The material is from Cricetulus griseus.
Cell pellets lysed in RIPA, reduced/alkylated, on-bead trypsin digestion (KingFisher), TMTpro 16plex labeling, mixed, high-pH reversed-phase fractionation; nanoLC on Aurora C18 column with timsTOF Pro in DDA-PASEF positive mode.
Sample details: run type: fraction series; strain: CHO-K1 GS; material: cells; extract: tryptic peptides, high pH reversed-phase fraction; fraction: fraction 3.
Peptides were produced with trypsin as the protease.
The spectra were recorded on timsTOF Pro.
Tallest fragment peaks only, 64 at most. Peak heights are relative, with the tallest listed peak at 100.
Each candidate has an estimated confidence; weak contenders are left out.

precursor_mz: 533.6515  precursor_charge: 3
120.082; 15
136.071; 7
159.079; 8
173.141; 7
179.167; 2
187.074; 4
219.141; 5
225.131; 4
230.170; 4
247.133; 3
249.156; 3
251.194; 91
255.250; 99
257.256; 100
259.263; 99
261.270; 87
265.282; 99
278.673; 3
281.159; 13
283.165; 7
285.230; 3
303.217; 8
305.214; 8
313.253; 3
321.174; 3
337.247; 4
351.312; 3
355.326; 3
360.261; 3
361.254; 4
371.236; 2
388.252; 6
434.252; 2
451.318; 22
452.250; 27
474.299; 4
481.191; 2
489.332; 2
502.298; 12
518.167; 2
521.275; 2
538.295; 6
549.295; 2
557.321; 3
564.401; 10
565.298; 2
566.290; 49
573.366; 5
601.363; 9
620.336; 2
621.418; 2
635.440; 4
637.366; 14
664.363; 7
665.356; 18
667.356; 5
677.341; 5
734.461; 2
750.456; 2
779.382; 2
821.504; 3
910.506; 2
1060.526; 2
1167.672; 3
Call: (tmtpro)-M(ox)NVLADALK(tmtpro)
Reliability: 99%
Modified residues: a TMTpro tag on the N-terminus, oxidation on M1 and a TMTpro tag on K9
Chemical formula: C58[13C]14H125N13[15N]4O20S
Error: -2.0 ppm
Cleavages seen: 8 of 8
Precursor neutral mass: 1597.933 Da
Peak assignments: 451.318 y1, 564.401 y2, 635.440 y3, 750.456 y4, 821.504 y5, 452.250 b1, 566.290 b2, 665.356 b3, 601.363 b3-64, 538.295 a2, 637.366 a3, 305.214 tag ion